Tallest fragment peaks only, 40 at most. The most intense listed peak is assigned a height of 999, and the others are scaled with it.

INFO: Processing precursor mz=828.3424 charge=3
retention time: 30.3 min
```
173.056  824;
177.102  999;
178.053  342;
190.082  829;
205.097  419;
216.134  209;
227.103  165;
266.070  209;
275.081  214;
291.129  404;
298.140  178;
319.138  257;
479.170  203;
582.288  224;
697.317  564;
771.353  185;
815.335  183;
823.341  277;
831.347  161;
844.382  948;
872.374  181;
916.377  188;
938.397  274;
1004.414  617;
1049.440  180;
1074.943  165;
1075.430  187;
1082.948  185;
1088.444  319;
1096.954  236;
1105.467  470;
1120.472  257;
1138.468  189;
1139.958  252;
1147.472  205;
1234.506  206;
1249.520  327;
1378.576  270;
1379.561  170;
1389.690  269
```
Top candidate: GFNC[Carbamidomethyl]ESKPEAEETC[Carbamidomethyl]FDKYTGN, high, 99%
Formula: C104H151N27O40S2
Calculated monoisotopic mass: 2482.0053 Da
Mass error: +0.0 ppm
Explained intensity: 83%
Backbone bonds with an ion: 15 of 20
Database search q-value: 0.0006
From protein: Fibronectin (FN1, P02751)
Protein's organism: Homo sapiens
Observed mass: 2482.005 Da
Termini: one end was not made by the enzyme
Residues whose order the peaks leave open: G1-F2, S6-K7, P8-E9, K17-Y18, G20-N21
Fragment annotation:
173.056: y2-NH3
177.102: a2
190.082: y2
205.097: b2
216.134: SK internal
227.103: PE internal
275.081: NC[Carbamidomethyl] internal
291.129: y3
298.140: PEA internal
319.138: b3
479.170: b4
582.288: y5
697.317: y6
823.341: b7
844.382: y7
938.397: y16^2
1004.414: y8
1049.440: b9
1082.948: y18^2
1088.444: y9-NH3
1096.954: b18^2
1105.467: y9
1120.472: b10
1138.468: b19-H2O^2
1139.958: y19^2
1147.472: b19^2
1234.506: y10
1249.520: b11
1378.576: b12

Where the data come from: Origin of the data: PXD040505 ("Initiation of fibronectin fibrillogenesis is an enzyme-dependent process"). The sample comes from Homo sapiens. The peptides result from digestion with trypsin. Ions fragmented via HCD.